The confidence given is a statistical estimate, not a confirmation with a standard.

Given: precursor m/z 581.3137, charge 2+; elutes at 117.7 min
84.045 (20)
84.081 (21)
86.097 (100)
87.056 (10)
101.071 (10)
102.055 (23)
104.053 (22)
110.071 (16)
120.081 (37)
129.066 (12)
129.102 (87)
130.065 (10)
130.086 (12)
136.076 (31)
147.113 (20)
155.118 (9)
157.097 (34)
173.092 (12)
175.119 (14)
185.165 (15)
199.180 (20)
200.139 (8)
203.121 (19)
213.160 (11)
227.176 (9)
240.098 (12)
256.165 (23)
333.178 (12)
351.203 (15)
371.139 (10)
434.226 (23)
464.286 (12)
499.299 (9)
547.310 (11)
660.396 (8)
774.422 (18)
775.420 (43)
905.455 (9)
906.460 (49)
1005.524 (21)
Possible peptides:
* GVVMDLLTGEK | 99%
Mods: none
Theoretical neutral mass: 1160.6111 Da
Mass error: +1.5 ppm
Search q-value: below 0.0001
Precursor neutral mass: 1160.613 Da
Order not fixed by the main ion series: G1-V2, G9-E10
Labelled peaks:
* 84.045 = immonium E-H2O
* 84.081 = immonium K-NH3
* 86.097 = immonium L/I
* 102.055 = immonium E
* 104.053 = immonium M
* 129.102 = a2
* 130.086 = y1-NH3
* 147.113 = y1
* 157.097 = b2
* 199.180 = internal LL-CO
* 227.176 = internal LL
* 256.165 = b3
* 333.178 = y3
* 434.226 = y4
* 547.310 = y5
* 660.396 = y6
* 775.420 = y7
* 906.460 = y8
* 1005.524 = y9
Probably co-isolated: EQMFYIGFK [z=2] - y3 351.203, y4 464.286, y6 774.422, y7 905.455

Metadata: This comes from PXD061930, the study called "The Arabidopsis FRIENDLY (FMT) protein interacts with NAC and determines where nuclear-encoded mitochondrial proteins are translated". The sample was sourced from Arabidopsis thaliana. The sample: material: seedlings; time: 8 days growth, 6 h biotin labelling; medium: liquid medium; extract: streptavidin-purified biotinylated proteins, on-bead trypsin digest. enzyme=trypsin. Data acquired on Q Exactive Plus.